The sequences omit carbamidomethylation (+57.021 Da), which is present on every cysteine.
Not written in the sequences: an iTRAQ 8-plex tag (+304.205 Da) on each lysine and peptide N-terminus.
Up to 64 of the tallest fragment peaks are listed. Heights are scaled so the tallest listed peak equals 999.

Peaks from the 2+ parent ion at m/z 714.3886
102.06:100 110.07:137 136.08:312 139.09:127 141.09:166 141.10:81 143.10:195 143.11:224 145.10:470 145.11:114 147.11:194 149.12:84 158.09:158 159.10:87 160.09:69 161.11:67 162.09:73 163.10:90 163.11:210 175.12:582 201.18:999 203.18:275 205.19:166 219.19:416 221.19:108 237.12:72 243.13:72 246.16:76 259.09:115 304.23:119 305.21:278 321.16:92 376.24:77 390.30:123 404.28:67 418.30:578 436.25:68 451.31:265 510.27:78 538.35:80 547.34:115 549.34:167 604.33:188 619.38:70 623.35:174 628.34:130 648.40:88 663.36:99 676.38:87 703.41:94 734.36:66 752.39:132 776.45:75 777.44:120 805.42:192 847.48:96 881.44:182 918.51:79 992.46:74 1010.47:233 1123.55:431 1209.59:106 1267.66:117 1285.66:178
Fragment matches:
- 175.12: y1
- 418.30: b1
- 136.08: imm. Y
- 1010.47: y8
- 805.42: b4
- 881.44: y7
- 623.35: y5
- 158.09: y1-NH3
- 752.39: y6
- 390.30: a1
- 547.34: b2
- 102.06: imm. E
- 321.16: y2-NH3
- 676.38: b3
- 918.51: b5
- 510.27: y4
- 992.46: y8-H2O
Potential peptides:
1. LEQ(+0.98)EIATYR: 99%
Chemical formula: C56[13C]7H102N15[15N]O21; Monoisotopic mass: 1426.7611 Da; Error: +1.1 ppm; Matched intensity: 30%; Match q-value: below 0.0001; Observed mass: 1426.763 Da

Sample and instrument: Organism: Homo sapiens. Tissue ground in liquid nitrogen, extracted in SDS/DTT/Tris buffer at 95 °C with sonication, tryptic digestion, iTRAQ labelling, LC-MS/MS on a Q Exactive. Conditions of this sample: material: uterosacral ligament connective tissue. Enzymatic digestion was performed using trypsin. Instrument | Q Exactive.